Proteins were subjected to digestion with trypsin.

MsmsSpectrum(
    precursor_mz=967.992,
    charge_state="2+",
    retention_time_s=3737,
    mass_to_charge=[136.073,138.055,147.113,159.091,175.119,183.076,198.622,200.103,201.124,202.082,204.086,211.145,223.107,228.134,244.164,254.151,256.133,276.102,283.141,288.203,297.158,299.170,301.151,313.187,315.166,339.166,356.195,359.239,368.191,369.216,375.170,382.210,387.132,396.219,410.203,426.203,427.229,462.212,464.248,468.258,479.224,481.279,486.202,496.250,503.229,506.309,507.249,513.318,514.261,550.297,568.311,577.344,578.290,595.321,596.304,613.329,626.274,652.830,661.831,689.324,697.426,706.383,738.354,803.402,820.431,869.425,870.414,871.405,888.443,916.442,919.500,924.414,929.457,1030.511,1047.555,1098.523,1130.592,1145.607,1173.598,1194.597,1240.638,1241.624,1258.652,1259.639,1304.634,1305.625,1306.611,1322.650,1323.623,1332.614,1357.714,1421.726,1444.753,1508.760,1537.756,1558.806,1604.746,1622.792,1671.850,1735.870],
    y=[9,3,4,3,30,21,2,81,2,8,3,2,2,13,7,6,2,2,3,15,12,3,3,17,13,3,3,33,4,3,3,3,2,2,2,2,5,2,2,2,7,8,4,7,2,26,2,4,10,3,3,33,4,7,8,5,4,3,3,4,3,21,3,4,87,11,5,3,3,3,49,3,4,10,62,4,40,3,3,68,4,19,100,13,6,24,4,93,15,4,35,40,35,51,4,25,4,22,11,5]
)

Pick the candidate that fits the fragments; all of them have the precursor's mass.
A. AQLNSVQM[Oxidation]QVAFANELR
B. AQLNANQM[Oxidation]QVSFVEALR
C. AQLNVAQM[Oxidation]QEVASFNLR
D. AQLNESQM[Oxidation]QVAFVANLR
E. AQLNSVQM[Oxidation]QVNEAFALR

The answer is E.

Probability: 0.99
Peak labels:
1258.65 y11-64
1322.65 y11
820.43 y7
200.10 b2
1194.60 y10
1047.56 y9
1508.76 y13
919.50 y8
1130.59 y10-64
1421.73 y12
1357.71 y12-64
1444.75 y13-64
359.24 y3
577.34 y5
175.12 y1
506.31 y4
1305.63 y11-17
1622.79 y14
706.38 y6
183.08 b2-17
313.19 b3
288.20 y2
228.13 int(LN)
315.17 int(LNS)
514.26 b5
202.08 int(NS)
596.30 b6-17
496.25 b5-18
595.32 b6-18
1304.63 y11-18
613.33 b6
427.23 b4
870.41 b8-18
1735.87 y15
803.40 y7-17
1098.52 b10-17
652.83 y11-18^2
283.14 int(NSV-18)
301.15 int(NSV)
661.83 y11^2
375.17 int(VQM[Oxidation])
871.41 b8-17
356.20 int(QLN)
410.20 b4-17
276.10 int(QM[Oxidation])
503.23 int(VQM[Oxidation]Q)